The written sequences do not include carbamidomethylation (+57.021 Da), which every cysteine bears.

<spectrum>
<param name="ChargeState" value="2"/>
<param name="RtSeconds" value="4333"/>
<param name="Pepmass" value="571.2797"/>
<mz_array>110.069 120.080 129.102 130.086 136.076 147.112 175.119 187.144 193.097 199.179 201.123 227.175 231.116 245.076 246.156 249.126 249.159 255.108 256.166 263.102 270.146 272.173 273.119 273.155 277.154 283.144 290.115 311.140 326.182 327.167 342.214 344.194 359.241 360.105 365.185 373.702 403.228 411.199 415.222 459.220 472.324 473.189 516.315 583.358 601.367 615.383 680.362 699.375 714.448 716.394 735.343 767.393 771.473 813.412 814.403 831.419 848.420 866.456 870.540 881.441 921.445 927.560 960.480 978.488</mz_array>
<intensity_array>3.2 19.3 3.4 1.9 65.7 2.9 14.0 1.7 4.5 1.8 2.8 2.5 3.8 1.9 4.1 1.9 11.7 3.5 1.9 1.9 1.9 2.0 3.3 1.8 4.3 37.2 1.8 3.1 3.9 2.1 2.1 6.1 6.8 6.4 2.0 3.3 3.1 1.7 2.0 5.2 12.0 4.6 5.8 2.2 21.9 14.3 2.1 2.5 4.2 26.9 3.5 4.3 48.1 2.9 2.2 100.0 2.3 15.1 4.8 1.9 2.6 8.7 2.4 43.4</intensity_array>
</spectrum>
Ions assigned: y1 = 175.119, y2 = 246.156, y3 = 359.241, y4 = 472.324, y5 = 601.367, y6 = 716.394, y7 = 831.419, y8 = 978.488, b2 = 311.140, y3-NH3 = 342.214, y5-H2O = 583.358, y7-H2O = 813.412, y8-H2O = 960.480, a2 = 283.144, int(II-CO) = 199.179, int(II) = 227.175, int(DE) = 245.076, int(FD) = 263.102, int(DDE) = 360.105, int(DDEI) = 473.189, F immonium = 120.080, Y immonium = 136.076
Peptide matches: {"YFDDEIIAR": "99%"}
Modified residues: none
Molecular formula: C52H76N12O17
Precursor error: -0.3 ppm
Cleavages seen: 8 of 8
Probably co-isolated: AGSGVGVVLLDR (2+), giving b4 = 273.119, y3 = 403.228, y4 = 516.315, y5 = 615.383, y6 = 714.448, y7 = 771.473, y8 = 870.540, y9 = 927.560

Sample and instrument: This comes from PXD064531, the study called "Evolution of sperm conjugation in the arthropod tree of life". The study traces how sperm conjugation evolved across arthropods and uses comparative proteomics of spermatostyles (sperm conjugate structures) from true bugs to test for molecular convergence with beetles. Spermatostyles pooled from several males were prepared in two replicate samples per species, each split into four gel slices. Experimental condition: organism: Cuerna striata; material: spermatostyles (pooled from several males); extract: SDS-PAGE gel slice, in-gel tryptic digest; fraction: gel slice 3. The sample was digested using trypsin. Which instrument? Orbitrap Fusion Lumos.